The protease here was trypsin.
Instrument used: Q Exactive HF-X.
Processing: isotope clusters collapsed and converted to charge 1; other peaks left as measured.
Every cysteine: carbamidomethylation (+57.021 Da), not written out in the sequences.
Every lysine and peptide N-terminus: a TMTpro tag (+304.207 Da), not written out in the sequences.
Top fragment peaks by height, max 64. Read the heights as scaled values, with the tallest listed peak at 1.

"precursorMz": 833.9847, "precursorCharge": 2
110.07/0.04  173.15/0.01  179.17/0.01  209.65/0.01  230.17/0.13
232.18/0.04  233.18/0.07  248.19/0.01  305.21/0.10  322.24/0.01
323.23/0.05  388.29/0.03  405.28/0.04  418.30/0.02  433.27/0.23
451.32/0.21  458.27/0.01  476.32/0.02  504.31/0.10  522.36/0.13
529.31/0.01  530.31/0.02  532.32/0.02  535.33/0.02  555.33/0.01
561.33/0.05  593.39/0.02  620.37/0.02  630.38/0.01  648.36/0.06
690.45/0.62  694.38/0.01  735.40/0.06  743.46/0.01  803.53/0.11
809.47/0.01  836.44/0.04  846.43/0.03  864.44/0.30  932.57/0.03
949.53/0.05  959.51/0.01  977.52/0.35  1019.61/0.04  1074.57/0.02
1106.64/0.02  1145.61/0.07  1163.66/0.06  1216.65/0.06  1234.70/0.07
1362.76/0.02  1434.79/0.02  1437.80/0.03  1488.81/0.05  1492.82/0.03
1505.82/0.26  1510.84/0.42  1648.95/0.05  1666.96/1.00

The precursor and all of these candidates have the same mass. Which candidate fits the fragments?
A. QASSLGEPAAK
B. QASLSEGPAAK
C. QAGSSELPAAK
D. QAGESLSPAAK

Candidate C: QAGSSELPAAK. Counting the matched b and y ions gives 12 for A, 12 for B, 20 for C and 14 for D.

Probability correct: 99%
Interpreted peaks:
1666.96 precursor
690.45 y4
977.52 b7
864.44 b6
433.27 b1
451.32 y1
522.36 y2
803.53 y5
504.31 b2
305.21 whole tag
1234.70 y10
1145.61 b9
648.36 b4
1216.65 b10
1163.66 y9
735.40 b5
949.53 a7
561.33 b3
836.44 a6
405.28 a1
1019.61 y7
846.43 b6-H2O
932.57 y6
593.39 y3
1106.64 y8
476.32 a2
1074.57 b8
620.37 a4
458.27 y6-NH3²⁺
959.51 b7-H2O